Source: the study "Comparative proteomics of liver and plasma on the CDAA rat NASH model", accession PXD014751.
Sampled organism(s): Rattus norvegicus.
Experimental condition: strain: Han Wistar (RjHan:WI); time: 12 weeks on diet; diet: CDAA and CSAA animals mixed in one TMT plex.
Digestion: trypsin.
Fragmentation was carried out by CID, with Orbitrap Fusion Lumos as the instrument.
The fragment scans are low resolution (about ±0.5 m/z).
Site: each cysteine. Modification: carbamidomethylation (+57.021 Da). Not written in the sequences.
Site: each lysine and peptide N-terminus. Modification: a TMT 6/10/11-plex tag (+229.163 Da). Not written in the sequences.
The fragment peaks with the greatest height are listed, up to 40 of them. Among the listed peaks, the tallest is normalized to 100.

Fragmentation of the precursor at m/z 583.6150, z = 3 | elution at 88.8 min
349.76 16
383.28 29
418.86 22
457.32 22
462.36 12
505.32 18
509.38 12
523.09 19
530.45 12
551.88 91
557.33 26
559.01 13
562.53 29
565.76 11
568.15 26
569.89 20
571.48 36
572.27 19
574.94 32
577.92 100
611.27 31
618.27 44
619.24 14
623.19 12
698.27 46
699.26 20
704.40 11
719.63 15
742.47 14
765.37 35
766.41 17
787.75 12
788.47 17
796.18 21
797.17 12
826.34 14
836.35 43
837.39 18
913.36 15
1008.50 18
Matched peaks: {"y5": 611.27, "y6": 698.27, "y6(2+)": 349.76, "y7": 826.34, "y8": 913.36, "y8(2+)": 457.32, "b2": 505.32, "b3": 618.27, "b4": 765.37, "b5": 836.35, "b6(2+)": 462.36, "b8(2+)": 569.89, "b11(2+)": 719.63, "b12(2+)": 787.75, "parent-H2O(3+)": 577.92, "b3 iso1": 619.24, "y6 iso1": 699.26, "b4 iso1": 766.41, "b5 iso1": 837.39}
Candidate peptides:
1. DCLFASQSGNQHR (99%)
Theoretical neutral mass: 1747.8263 Da; Mass error: -1.8 ppm; Share of listed intensity explained: 51%; Cleavages seen: 9 of 12; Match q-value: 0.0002; From protein: Alpha-mannosidase 2 (Man2a1, P28494); Location: 114-126; Taxon: Rattus norvegicus; Neutral mass: 1747.823 Da; Residues whose order the peaks leave open: D1-C2, G9-Q11